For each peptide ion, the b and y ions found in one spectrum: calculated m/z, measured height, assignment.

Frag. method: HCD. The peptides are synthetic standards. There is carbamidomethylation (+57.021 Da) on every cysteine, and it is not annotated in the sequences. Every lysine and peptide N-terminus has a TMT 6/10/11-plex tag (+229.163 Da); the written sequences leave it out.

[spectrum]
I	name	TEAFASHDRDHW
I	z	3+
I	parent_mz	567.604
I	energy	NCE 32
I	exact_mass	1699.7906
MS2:
(205.0972, 35) (y1)
(307.1457, 7) (y4 2+)
(331.2179, 5) (b1)
(342.1561, 21) (y2)
(364.6592, 1) (y5 2+)
(433.1886, 25) (y6 2+)
(457.1830, 2) (y3)
(460.2605, 18) (b2)
(476.7047, 18) (y7 2+)
(487.2507, 5) (b7 2+)
(512.2232, 10) (y8 2+)
(531.2976, 63) (b3)
(544.7642, 14) (b8 2+)
(585.7574, 3) (y9 2+)
(613.2841, 14) (y4)
(621.2759, 5) (y10 2+)
(622.8147, 9) (b9 2+)
(678.3660, 46) (b4)
(680.3282, 100) (b10 2+)
(685.7972, 1) (y11 2+)
(728.3110, 25) (y5)
(748.8576, 98) (b11 2+)
(836.4351, 19) (b6)
(865.3700, 15) (y6)
(952.4020, 14) (y7)
(1023.4391, 7) (y8)
(1088.5210, 4) (b8)

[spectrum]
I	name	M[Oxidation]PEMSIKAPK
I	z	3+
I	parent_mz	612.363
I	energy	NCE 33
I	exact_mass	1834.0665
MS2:
(376.2757, 8) (y1)
(377.2056, 36) (b1)
(451.3154, 15) (y4 2+)
(473.3285, 35) (y2)
(507.8574, 7) (y5 2+)
(544.3656, 15) (y3)
(551.3734, 9) (y6 2+)
(603.3010, 4) (b3)
(616.8937, 25) (y7 2+)
(646.3613, 10) (b7 2+)
(681.4150, 4) (y8 2+)
(681.8799, 14) (b8 2+)
(729.9413, 100) (y9 2+)
(821.3735, 2) (b5)
(901.6235, 3) (y4)

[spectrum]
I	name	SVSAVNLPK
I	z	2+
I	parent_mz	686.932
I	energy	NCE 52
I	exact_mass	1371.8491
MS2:
(317.2022, 100) (b1)
(376.2757, 26) (y1)
(416.2707, 37) (b2)
(473.3285, 45) (y2)
(503.3027, 66) (b3)
(574.3398, 47) (b4)
(586.4125, 2) (y3)
(673.4082, 16) (b5)
(787.4511, 10) (b6)

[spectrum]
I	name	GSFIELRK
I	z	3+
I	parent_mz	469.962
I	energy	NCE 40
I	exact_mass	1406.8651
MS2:
(266.6920, 3) (y2 2+)
(287.1917, 9) (b1)
(323.2341, 76) (y3 2+)
(374.2237, 38) (b2)
(376.2757, 52) (y1)
(387.7554, 2) (y4 2+)
(444.2974, 2) (y5 2+)
(516.8056, 6) (b7 2+)
(517.8316, 2) (y6 2+)
(521.2921, 100) (b3)
(532.3768, 2) (y2)
(561.3477, 5) (y7 2+)
(634.3762, 44) (b4)
(645.4609, 2) (y3)
(763.4188, 50) (b5)
(774.5035, 3) (y4)
(876.5028, 6) (b6)
(887.5876, 2) (y5)

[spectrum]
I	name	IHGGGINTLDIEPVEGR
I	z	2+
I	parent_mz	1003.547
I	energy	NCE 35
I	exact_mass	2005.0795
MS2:
(175.1190, 26) (y1)
(232.1404, 45) (y2)
(343.2543, 72) (b1)
(361.1830, 6) (y3)
(480.3132, 35) (b2)
(490.2798, 3) (b8 2+)
(537.3347, 15) (b3)
(557.3042, 99) (y5)
(594.3561, 7) (b4)
(604.3353, 19) (b10 2+)
(651.3776, 13) (b5)
(686.3468, 14) (y6)
(764.4617, 7) (b6)
(799.4308, 100) (y7)
(832.4235, 15) (y16 2+)
(878.5046, 14) (b7)
(914.4578, 14) (y8)
(979.5522, 6) (b8)
(1027.5419, 10) (y9)
(1092.6364, 5) (b9)
(1128.5895, 11) (y10)
(1207.6632, 46) (b10)
(1242.6324, 12) (y11)
(1320.7473, 5) (b11)
(1355.7166, 5) (y12)
(1412.7380, 9) (y13)
(1449.7899, 20) (b12)
(1469.7594, 21) (y14)
(1526.7809, 43) (y15)
(1663.8398, 34) (y16)

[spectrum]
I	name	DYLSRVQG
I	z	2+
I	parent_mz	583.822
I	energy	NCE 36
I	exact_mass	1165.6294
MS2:
(204.0979, 13) (y2)
(345.1971, 44) (b1)
(432.7425, 28) (b5 2+)
(459.2674, 8) (y4)
(508.2605, 36) (b2)
(546.2994, 24) (y5)
(621.3445, 55) (b3)
(659.3835, 12) (y6)
(708.3766, 25) (b4)
(822.4468, 100) (y7)

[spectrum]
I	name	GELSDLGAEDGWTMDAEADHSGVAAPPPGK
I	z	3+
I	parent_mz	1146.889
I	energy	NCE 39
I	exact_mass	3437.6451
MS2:
(265.6786, 2) (y3 2+)
(287.1917, 4) (b1)
(314.2050, 3) (y4 2+)
(362.7314, 2) (y5 2+)
(376.2757, 9) (y1)
(416.2343, 13) (b2)
(433.2972, 6) (y2)
(529.3184, 10) (b3)
(530.3500, 46) (y3)
(616.3503, 6) (b4)
(627.4027, 79) (y4)
(724.4555, 100) (y5)
(731.3773, 39) (b5)
(795.4926, 9) (y6)
(844.4614, 10) (b6)
(866.5297, 6) (y7)
(901.4828, 13) (b7)
(972.5200, 10) (b8)
(1022.6196, 3) (y9)
(1101.5625, 6) (b9)
(1109.6516, 3) (y10)
(1216.5895, 15) (b10)
(1237.5344, 3) (b22 2+)
(1273.6110, 10) (b11)
(1322.5872, 2) (b24 2+)

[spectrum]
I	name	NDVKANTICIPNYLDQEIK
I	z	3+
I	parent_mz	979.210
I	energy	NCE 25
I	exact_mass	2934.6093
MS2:
(376.2757, 17) (y1)
(657.8927, 17) (b8 2+)
(674.8691, 25) (y9 2+)
(737.9080, 33) (b9 2+)
(746.4610, 8) (y4)
(794.4501, 100) (b10 2+)
(861.4879, 8) (y5)
(981.5296, 8) (b13 2+)
(1038.0717, 8) (b14 2+)
(1095.5851, 17) (b15 2+)
(1239.1956, 8) (y17 2+)
(1280.6777, 8) (b18 2+)
(1348.7310, 50) (y9)
(1587.8929, 8) (b10)

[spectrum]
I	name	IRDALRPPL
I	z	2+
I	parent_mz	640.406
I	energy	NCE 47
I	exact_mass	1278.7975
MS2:
(229.1547, 100) (y2)
(326.2074, 60) (y3)
(343.2133, 6) (b4 2+)
(343.2543, 11) (b1)
(399.7554, 3) (b5 2+)
(477.8059, 4) (b6 2+)
(499.3554, 6) (b2)
(614.3823, 11) (b3)
(666.4297, 16) (y6)
(685.4194, 6) (b4)
(781.4567, 16) (y7)
(798.5035, 12) (b5)